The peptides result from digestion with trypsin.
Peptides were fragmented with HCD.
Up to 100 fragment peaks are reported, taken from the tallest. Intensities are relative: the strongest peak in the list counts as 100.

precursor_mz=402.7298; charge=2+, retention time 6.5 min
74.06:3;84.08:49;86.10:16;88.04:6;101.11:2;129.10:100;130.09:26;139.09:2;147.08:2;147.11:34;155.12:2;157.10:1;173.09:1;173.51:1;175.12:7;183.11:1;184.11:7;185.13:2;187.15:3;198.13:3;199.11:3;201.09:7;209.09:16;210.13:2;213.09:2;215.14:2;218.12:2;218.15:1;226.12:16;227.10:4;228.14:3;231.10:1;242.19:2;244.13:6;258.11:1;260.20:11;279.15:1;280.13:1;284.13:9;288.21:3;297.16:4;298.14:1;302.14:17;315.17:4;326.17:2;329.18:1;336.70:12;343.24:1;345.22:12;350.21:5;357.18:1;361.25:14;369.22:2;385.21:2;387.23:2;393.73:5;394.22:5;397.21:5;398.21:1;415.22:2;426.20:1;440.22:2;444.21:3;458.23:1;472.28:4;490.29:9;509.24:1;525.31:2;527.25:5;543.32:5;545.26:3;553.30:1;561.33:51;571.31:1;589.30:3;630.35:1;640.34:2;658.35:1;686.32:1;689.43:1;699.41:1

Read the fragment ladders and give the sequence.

Charge 2+ and m/z 402.7298 put the neutral mass of the precursor at 803.445 Da.

y-ion ladder, read starting at the C-terminus, from H2O plus a proton (19.018):
y1 147.11: +128.09 = K
y2 260.20: +113.09 = L/I
y3 361.25: +101.05 = T
y4 490.29: +129.04 = E
y5 561.33: +71.04 = A
y6 689.43: +128.10 = K
What is left from the last y ion to MH+: 115.02 = D

From the N-terminus, the b series, with one proton (1.007) as its origin:
b2 244.13: +243.12 = a gap consistent with D + K, or R + S
b3 315.17: +71.04 = A
b4 444.21: +129.04 = E
b5 545.26: +101.05 = T
b6 658.35: +113.09 = L/I
Last b -> MH+ - H2O (whole peptide): 128.09 = K

DKAETLK is the matched peptide, and its calculated mass is 803.439 Da. The masses do not tell L from I, so that choice is not read from the ladders.

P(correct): 0.99
Identified fragments: 74.06 = imm. T, 84.08 = imm. K-NH3, 86.10 = imm. L/I, 88.04 = a1, 101.11 = imm. K, 129.10 = y1-H2O, 130.09 = y1-NH3, 147.11 = y1, 173.09 = int. AE-CO, 187.15 = int. TL-CO, 201.09 = int. AE, 213.09 = int. ET-H2O, 215.14 = int. TL, 226.12 = b2-H2O, 227.10 = b2-NH3, 231.10 = int. ET, 242.19 = y2-H2O, 244.13 = b2, 260.20 = y2, 284.13 = int. AET-H2O, 297.16 = b3-H2O, 298.14 = b3-NH3, 302.14 = int. AET, 315.17 = b3, 329.18 = int. KAE, 336.70 = y6-NH3++, 343.24 = y3-H2O, 345.22 = y6++, 361.25 = y3, 393.73 = parent-H2O++, 394.22 = parent-NH3++, 415.22 = int. AETL, 426.20 = b4-H2O, 444.21 = b4, 472.28 = y4-H2O, 490.29 = y4, 527.25 = b5-H2O, 543.32 = y5-H2O, 545.26 = b5, 561.33 = y5, 630.35 = a6, 640.34 = b6-H2O, 658.35 = b6, 689.43 = y6